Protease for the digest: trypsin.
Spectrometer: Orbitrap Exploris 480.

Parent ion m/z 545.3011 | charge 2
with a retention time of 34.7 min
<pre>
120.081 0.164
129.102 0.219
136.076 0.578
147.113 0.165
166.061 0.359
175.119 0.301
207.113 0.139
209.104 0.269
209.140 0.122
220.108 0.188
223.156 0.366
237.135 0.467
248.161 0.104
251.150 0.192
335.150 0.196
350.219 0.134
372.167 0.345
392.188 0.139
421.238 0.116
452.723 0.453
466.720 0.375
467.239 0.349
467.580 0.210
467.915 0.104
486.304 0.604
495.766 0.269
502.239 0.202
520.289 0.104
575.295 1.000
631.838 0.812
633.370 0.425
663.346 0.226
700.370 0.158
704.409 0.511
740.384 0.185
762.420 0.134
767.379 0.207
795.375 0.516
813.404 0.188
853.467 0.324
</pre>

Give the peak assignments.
{"y1": 147.113, "y2": 248.161, "y6": 740.384, "y7": 853.467, "y8²⁺": 495.766, "b2": 237.135, "b3": 350.219, "y1-H2O": 129.102, "a2": 209.140, "imm(Y)": 136.076}

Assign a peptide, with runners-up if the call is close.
{"VHLYDITTK": "confident, 99%"}

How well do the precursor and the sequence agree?
From the calculated m/z, 545.3006, an error of +1.0 ppm follows.

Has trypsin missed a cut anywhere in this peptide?
No missed sites.